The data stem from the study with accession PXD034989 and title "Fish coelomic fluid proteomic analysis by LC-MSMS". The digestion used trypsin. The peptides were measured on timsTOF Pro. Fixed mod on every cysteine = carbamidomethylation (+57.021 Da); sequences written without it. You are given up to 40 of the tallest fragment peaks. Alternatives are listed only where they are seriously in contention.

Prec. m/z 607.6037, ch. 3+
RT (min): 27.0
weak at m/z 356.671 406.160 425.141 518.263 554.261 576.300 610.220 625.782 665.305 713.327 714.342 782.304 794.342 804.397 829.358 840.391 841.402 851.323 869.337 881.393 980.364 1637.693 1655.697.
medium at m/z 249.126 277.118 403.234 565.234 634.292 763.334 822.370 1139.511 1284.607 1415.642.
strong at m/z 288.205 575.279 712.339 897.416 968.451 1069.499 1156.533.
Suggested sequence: FEEMQSTAGQHGDDLR
Estimated confidence: 0.99
Matched intensity: 79% | Backbone bonds with an ion: 13 of 15 | Observed mass: 1819.789 Da | Stretches of unproven order: F1-E2, L15-R16
Explained peaks:
- 288.205: y2
- 403.234: y3
- 518.263: y4
- 575.279: y5
- 712.339: y6
- 356.671: y6++
- 840.391: y7
- 897.416: y8
- 968.451: y9
- 1069.499: y10
- 1156.533: y11
- 1284.607: y12
- 1415.642: y13
- 277.118: b2
- 406.160: b3
- 822.370: y7-H2O
- 1139.511: y11-NH3
- 634.292: y12-NH3++
- 1655.697: y15-H2O
- 249.126: a2
- 425.141: int HGDD